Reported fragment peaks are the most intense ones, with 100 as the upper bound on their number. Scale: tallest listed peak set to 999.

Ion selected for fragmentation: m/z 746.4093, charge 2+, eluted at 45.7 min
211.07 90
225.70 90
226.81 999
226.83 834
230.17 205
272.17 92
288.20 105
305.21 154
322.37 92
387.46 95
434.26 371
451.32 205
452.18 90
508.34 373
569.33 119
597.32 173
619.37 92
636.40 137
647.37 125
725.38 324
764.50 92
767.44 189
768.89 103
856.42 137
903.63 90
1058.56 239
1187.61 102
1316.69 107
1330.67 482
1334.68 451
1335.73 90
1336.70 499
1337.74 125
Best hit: [TMTpro]-EYQMQGK[TMTpro] (secure)
Chemical formula: C53[13C]14H108N12[15N]4O19S
Calculated monoisotopic mass: 1490.8048 Da
Intensity explained: 32%
Neutral mass: 1490.804 Da
Peak annotations: [(451.32, "y1 +K[TMTpro]"), (508.34, "y2 +G"), (636.40, "y3 +Q"), (767.44, "y4 +M"), (1058.56, "y6 +YQ"), (434.26, "b1 +[TMTpro]-E"), (597.32, "b2 +Y"), (725.38, "b3 +Q"), (856.42, "b4 +M"), (569.33, "a2"), (305.21, "whole tag")]

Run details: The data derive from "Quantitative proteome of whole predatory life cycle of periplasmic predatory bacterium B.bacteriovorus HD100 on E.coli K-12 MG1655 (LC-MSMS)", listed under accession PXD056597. The sample originates from Bdellovibrio bacteriovorus HD100. Conditions of this sample: strain: HD100 and K-12 MG1655; material: cell pellet; genotype: wild type; medium: Ca/HEPES buffer. Proteins were digested with trypsin. The mass spectrometer was Orbitrap Fusion Lumos.